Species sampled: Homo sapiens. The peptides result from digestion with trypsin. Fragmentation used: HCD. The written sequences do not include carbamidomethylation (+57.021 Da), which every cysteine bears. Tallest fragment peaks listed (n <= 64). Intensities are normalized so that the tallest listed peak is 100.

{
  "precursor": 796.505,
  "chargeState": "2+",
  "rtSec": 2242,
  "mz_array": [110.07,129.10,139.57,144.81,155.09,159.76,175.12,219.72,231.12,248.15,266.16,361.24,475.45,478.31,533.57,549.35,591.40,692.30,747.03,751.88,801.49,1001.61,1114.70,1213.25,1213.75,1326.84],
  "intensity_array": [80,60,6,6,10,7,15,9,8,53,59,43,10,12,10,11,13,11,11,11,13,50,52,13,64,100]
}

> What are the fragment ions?
1326.84 is y11, 110.07 is imm. H, 1213.75 is y10, 266.16 is b2, 248.15 is b2-H2O, 1114.70 is y9, 1001.61 is y8, 361.24 is b3-H2O, 175.12 is y1, 591.40 is b5, 801.49 is y6, 478.31 is b4

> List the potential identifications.
  HKIVISIQKLKER | 0.99

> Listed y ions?
y1, y6, y8, y9, y10 and y11.